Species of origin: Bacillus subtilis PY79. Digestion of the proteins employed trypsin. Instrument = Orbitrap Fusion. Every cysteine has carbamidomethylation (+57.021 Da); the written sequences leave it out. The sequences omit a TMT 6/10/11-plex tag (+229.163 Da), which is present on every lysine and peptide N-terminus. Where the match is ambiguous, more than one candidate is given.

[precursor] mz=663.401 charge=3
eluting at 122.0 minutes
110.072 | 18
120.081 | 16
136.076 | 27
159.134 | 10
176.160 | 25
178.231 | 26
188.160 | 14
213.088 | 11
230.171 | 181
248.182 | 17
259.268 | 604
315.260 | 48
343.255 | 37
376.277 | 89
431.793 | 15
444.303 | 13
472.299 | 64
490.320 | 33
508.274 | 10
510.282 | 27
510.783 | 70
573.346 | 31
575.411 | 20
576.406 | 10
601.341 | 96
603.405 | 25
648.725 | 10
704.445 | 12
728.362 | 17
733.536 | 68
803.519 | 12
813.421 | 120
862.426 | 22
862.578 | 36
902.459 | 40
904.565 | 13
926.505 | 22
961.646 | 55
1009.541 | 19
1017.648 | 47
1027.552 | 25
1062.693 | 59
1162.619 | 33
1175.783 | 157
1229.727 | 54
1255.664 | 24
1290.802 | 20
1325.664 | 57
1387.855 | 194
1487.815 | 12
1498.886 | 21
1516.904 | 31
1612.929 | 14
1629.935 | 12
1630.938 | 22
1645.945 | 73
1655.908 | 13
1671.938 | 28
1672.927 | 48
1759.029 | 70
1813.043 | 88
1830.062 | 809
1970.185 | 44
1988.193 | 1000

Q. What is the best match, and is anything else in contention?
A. LEEPDLTVEKK [0.99]

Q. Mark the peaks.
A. cleaved tag 230.171, a1 315.260, b1 343.255, y1 376.277, y3^2 431.793, a2 444.303, b2 472.299, a3 573.346, b3 601.341, y2 733.536, b5 813.421, y3 862.578, b6 926.505, y4 961.646, b7-18 1009.541, b7 1027.552, y5 1062.693, y6 1175.783, b9 1255.664, y7 1290.802, y8 1387.855, y9-18 1498.886, y9 1516.904, b10 1612.929, y10 1645.945, parent 1988.193

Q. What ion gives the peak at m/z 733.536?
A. Peak m/z 733.536 -> y2: the last 2 residues (KK), charge 1+.

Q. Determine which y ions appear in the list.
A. y1, y2, y3, y4, y5, y6, y7, y8, y9 and y10.

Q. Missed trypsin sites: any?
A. n = 1; after K10.

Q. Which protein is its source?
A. Phosphoenolpyruvate-protein phosphotransferase (ptsI, P08838), residues 21 to 31.